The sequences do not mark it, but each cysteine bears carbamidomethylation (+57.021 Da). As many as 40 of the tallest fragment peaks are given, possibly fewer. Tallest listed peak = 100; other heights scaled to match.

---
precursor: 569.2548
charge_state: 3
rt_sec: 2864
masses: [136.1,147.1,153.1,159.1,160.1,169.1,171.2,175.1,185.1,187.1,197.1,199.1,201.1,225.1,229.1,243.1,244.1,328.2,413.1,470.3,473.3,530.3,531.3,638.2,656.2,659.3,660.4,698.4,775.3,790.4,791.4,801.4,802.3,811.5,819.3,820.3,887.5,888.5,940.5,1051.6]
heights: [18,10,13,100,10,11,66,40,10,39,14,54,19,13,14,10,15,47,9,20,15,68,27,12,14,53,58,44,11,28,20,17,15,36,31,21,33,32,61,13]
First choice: DAGSSHTYPMEGGQIR
Assignment confidence: secure
Mods: none
Molecular formula: C70H108N22O26S
Calculated monoisotopic mass: 1704.7526 Da
Error: -5.9 ppm
Cleavages seen: 9 of 15
Protein match: Translation initiation factor 5A C-terminal domain-containing protein (AB1Y20_016830, A0AB34IC86)
Residues: 55-70
Taxon: Prymnesium parvum
Observed mass: 1704.743 Da
Specificity: one end was not made by the enzyme
Order not shown by the fragments: D1-A2, S4-T7, G13-I15
Annotated peaks: 136.1 imm. Y, 159.1 a2+, 169.1 b2-H2O+, 175.1 y1+, 187.1 b2+, 244.1 b3+, 473.3 y4+, 530.3 y5+, 531.3 y5+ iso1, 638.2 b7-H2O+, 656.2 b7+, 659.3 y6+, 790.4 y7+, 819.3 b8+, 887.5 y8+

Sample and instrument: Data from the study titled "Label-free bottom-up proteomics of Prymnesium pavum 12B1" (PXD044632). Sample from Prymnesium parvum. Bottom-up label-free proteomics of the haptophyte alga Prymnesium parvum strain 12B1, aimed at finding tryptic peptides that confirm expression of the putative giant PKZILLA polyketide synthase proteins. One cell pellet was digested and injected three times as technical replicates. The sample: strain: 12B1; material: lyophilized cell pellet; extract: tryptic peptides (urea/SDS lysate). The protease here was trypsin. Setup: Orbitrap Fusion, HCD. Fragment m/z values are accurate only to about 0.5.